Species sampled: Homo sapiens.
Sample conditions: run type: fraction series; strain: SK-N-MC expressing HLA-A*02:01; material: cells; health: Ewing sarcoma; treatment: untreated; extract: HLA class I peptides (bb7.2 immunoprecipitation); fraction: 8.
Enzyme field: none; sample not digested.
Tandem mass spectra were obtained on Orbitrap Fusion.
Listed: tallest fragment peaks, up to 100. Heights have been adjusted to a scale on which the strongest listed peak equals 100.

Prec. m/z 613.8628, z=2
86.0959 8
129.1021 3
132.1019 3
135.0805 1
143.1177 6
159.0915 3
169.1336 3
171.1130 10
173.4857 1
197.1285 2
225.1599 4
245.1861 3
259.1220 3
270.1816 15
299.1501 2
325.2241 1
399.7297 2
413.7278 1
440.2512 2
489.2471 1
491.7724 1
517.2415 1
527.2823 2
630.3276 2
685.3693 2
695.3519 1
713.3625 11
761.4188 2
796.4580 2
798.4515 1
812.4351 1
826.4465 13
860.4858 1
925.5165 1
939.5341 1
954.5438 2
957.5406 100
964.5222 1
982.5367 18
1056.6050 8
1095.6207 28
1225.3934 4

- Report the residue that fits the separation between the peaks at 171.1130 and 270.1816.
  Gap: 99.0686 | Match: valine (V) | Residue mass: 99.0684

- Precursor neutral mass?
  1225.711 Da. Working: subtract the proton mass 1.00728 from the m/z, then multiply by 2.

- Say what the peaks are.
  132.1019 (y1 +L), 245.1861 (y2 +L), 761.4188 (y6), 860.4858 (y7 +V), 957.5406 (y8 +P), 1056.6050 (y9 +V), 171.1130 (b2 +GL), 270.1816 (b3 +V), 796.4580 (b8), 982.5367 (b9 +W), 491.7724 (b9²⁺), 1095.6207 (b10 +L), 939.5341 (y8-H2O), 964.5222 (b9-H2O), 143.1177 (a2), 954.5438 (a9), 169.1336 (internal-VP-CO), 197.1285 (internal-VP), 325.2241 (internal-PVK), 440.2512 (internal-PVKD), 517.2415 (internal-KDSW), 527.2823 (internal-PVKDS), 713.3625 (internal-PVKDSW), 86.0959 (imm L/I), 159.0915 (imm W)

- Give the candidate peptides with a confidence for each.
  GLVPVKDSWLL (0.99)

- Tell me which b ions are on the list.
  b2, b3, b8, b9 and b10.

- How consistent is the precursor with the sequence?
  Calculated m/z 613.8608 implies an error of +3.2 ppm.